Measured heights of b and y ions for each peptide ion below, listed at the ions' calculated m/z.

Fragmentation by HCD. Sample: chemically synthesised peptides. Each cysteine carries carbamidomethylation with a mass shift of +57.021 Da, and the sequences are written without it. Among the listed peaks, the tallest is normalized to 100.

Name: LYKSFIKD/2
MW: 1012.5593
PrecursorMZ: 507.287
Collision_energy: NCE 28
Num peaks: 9
262.1397 38 y2
277.1547 25 b2
369.2133 19 y6(2+)
450.7449 20 y7(2+)
609.3243 34 y5
639.3501 23 b5
737.4192 100 y6
752.4341 37 b6
900.4825 47 y7

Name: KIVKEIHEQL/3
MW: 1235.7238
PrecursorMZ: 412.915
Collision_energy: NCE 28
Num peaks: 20
132.1019 57 y1
242.1863 8 b2
260.1605 4 y2
299.6998 2 b5(2+)
341.2547 12 b3
389.2031 2 y3
424.7713 24 b7(2+)
448.7455 5 y7(2+)
469.3497 5 b4
489.2926 62 b8(2+)
498.2797 22 y8(2+)
526.2620 8 y4
553.3218 100 b9(2+)
554.8217 26 y9(2+)
598.3923 2 b5
639.3461 4 y5
711.4763 2 b6
768.3887 3 y6
848.5353 2 b7
896.4836 3 y7

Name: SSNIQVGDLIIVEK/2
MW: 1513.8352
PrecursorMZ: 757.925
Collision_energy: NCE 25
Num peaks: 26
147.1128 4 y1
175.0713 2 b2
276.1554 11 y2
289.1143 31 b3
375.2238 18 y3
402.1983 40 b4
488.3079 14 y4
530.2569 17 b5
557.3293 4 y10(2+)
601.3920 4 y5
613.8714 4 y11(2+)
629.3253 23 b6
670.8928 3 y12(2+)
686.3468 2 b7
714.4760 6 y6
801.3737 1 b8
829.5029 7 y7
886.5244 100 y8
914.4578 3 b9
985.5928 66 y9
1027.5419 6 b10
1113.6514 73 y10
1140.6259 4 b11
1226.7355 10 y11
1239.6943 2 b12
1340.7784 1 y12

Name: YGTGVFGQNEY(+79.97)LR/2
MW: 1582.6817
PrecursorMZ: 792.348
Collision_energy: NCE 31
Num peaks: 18
175.1190 10 y1
221.0921 9 b2
288.2030 3 y2
322.1397 6 b3
379.1612 8 b4
478.2296 6 b5
531.2327 8 y3
553.7369 12 y8(2+)
660.2753 6 y4
682.3195 2 b7
710.8165 2 y12(2+)
774.3182 22 y5
902.3768 2 y6
959.3983 73 y7
1106.4667 100 y8
1205.5350 10 y9
1262.5565 13 y10
1363.6042 1 y11

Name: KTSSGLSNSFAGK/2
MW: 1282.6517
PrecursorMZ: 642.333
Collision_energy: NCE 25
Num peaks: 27
147.1128 23 y1
204.1343 72 y2
230.1499 45 b2
275.1714 43 y3
317.1819 11 b3
404.2140 9 b4
422.2398 11 y4
431.7169 6 b9(2+)
461.2354 6 b5
509.2718 11 y5
540.7697 2 b11(2+)
569.2804 6 b12(2+)
574.3195 25 b6
578.2856 13 y12(2+)
623.3148 13 y6
661.3515 6 b7
710.3468 42 y7
775.3945 6 b8
823.4308 11 y8
862.4265 9 b9
880.4523 25 y9
967.4843 25 y10
1009.4949 15 b10
1054.5164 89 y11
1080.5320 32 b11
1137.5535 25 b12
1155.5641 100 y12

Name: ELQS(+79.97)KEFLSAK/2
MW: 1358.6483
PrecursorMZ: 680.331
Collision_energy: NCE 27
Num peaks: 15
147.1128 49 y1
218.1499 35 y2
243.1339 9 b2
305.1819 100 y3
371.1925 10 b3
418.2660 40 y4
495.2388 8 y8(2+)
559.2681 26 y9(2+)
565.3344 34 y5
615.8101 28 y10(2+)
694.3770 33 y6
822.4720 16 y7
942.3969 9 b7
989.4703 25 y8
1213.5500 8 b10

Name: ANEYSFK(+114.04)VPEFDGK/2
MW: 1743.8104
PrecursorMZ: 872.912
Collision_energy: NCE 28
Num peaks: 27
147.1128 2 y1
186.0873 11 b2
204.1343 9 y2
315.1299 22 b3
319.1612 8 y3
466.2296 9 y4
478.1932 4 b4
565.2253 4 b5
590.8035 3 y9(2+)
595.2722 3 y5
634.3195 3 y10(2+)
640.3013 1 b10(2+)
692.3250 100 y6
712.2937 4 b6
715.8512 5 y11(2+)
780.3724 3 y12(2+)
791.3934 29 y7
837.3939 2 y13(2+)
954.4316 9 b7
1033.5312 16 y8
1053.5000 16 b8
1180.5997 14 y9
1267.6317 26 y10
1279.5953 1 b10
1426.6637 1 b11
1430.6951 8 y11
1559.7377 2 y12

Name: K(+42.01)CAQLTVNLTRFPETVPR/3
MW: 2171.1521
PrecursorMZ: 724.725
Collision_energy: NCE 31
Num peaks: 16
175.1190 5 y1
272.1717 3 y2
331.1435 22 b2
402.1806 10 b3
472.2878 6 y4
530.2391 6 b4
608.3458 2 y10(2+)
665.3673 7 y11(2+)
698.3832 2 y6
714.9016 10 y12(2+)
765.4254 35 y13(2+)
821.9674 41 y14(2+)
845.4516 3 y7
885.9967 35 y15(2+)
921.5153 100 y16(2+)
1001.5527 38 y8

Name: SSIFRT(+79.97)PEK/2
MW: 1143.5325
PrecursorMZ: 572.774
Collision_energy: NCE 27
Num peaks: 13
147.1128 60 y1
175.0713 18 b2
288.1554 12 b3
373.2082 100 y3
429.1995 18 y6(2+)
485.7415 35 y7(2+)
529.2575 27 y8(2+)
591.3250 20 b5
710.3233 12 y5
772.3389 42 b6
857.3917 33 y6
970.4758 13 y7
998.4343 54 b8

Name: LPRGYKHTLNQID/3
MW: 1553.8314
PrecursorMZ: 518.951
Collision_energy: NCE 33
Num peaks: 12
134.0448 20 y1
211.1441 3 b2
247.1288 9 y2
367.2452 1 b3
477.2694 8 b8(2+)
533.8115 19 b9(2+)
587.3300 5 b5
590.8329 35 b10(2+)
654.8622 100 b11(2+)
711.4042 7 b12(2+)
715.4250 5 b6
852.4839 3 b7